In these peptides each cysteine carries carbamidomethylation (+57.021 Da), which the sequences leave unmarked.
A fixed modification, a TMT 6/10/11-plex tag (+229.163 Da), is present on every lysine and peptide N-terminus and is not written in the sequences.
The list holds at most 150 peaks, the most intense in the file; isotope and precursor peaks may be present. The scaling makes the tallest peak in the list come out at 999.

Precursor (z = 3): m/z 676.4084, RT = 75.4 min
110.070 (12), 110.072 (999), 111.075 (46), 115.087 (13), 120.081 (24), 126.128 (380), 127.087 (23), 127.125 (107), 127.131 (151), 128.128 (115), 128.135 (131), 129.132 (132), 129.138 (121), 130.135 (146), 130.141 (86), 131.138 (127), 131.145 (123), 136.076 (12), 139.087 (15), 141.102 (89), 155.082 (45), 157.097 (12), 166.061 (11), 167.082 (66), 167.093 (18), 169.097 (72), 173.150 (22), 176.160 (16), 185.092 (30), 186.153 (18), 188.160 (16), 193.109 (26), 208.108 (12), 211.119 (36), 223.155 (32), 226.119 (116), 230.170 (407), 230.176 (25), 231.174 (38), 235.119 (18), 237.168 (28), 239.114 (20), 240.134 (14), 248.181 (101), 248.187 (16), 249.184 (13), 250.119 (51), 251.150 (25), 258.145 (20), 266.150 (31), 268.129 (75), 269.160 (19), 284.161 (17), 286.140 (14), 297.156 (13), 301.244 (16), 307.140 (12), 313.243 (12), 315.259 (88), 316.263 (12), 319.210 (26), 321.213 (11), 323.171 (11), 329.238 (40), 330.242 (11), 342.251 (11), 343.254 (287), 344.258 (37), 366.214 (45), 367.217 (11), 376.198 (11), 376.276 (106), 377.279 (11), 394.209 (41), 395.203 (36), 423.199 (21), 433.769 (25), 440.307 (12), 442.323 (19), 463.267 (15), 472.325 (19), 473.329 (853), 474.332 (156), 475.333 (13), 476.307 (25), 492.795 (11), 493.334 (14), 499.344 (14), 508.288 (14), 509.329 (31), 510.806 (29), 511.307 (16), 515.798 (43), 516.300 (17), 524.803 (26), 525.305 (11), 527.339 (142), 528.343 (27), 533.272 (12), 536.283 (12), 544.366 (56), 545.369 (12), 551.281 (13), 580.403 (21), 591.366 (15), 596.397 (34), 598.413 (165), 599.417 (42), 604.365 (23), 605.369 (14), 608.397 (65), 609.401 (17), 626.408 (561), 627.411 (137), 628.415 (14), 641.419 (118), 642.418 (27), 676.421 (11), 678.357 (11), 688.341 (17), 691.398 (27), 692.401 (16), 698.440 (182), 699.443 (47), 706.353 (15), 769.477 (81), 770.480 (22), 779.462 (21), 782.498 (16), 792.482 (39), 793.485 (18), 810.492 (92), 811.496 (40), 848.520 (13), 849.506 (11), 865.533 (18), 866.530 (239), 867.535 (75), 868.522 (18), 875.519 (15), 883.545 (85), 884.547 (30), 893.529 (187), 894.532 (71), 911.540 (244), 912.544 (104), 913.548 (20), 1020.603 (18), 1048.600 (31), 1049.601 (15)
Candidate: LPSVPSTHLPAGPAPK, 0.99
Theoretical neutral mass: 2026.1981 Da
Matched intensity: 88%
Bond coverage: 14 of 15
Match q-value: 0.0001
Residues the ladder does not order: P5-S6
Assignments: 110.072: imm. H; 473.329: y2; 626.408: b4; 230.170: whole tag; 126.128: reporter; 343.254: b1; 911.540: b7; 866.530: y7; 893.529: b7-H2O; 698.440: y5; 598.413: a4; 474.332: y2 13C; 127.131: reporter; 130.135: reporter; 527.339: b3; 627.411: b4 13C; 129.132: reporter; 128.135: reporter; 131.138: reporter; 131.145: reporter; 129.138: reporter; 641.419: y4; 226.119: internal-PAG; 128.128: reporter; 127.125: reporter; 376.276: y1; 912.544: b7 13C; 810.492: b6; 141.102: internal-PA-CO; 315.259: a1; 130.141: reporter; 883.545: a7; 769.477: y6; 268.129: internal-PST-H2O; 867.535: y7 13C; 169.097: internal-PA; 894.532: b7-H2O 13C; 167.082: internal-PS-H2O; 608.397: b4-H2O; 544.366: y3; 699.443: y5 13C; 111.075: imm. H 13C; 155.082: internal-GP; 515.798: b8-H2O(2+); 599.417: a4 13C; 394.209: internal-PAGPA; 811.496: b6 13C; 792.482: b6-H2O; 231.174: whole tag 13C; 344.258: b1 13C; 211.119: internal-TH-CO; 223.155: internal-HL-CO; 266.150: internal-PAP; 509.329: b3-H2O; 1048.600: b8; 185.092: internal-PS; 884.547: a7 13C; 237.168: y2(2+); 528.343: b3 13C; 642.418: y4 13C; 524.803: b8(2+); 251.150: internal-HL; 433.769: y7(2+); 127.087: internal-GP-CO; 770.480: y6 13C; 423.199: internal-PSTH; 913.548: b7 13C2; 239.114: internal-TH; 793.485: b6-H2O 13C; 1020.603: a8; 284.161: internal-PSV; 609.401: b4-H2O 13C; 516.300: b8-H2O(2+) 13C; 782.498: a6; 1049.601: b8 13C; 286.140: internal-PST; 628.415: b4 13C2; 499.344: a3; 475.333: y2 13C2; 297.156: internal-AGPA; 316.263: a1 13C; 440.307: b2; 536.283: internal-PSTHL; 157.097: internal-PS-CO; 545.369: y3 13C; 525.305: b8(2+) 13C; 377.279: y1 13C; 849.506: y7-NH3; 321.213: y4(2+); 323.171: internal-PAGP

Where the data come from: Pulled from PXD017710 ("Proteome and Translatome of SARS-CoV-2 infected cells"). The analysed material came from Homo sapiens. The proteins were cleaved with trypsin. Note that the data were acquired on Q Exactive HF with HCD fragmentation.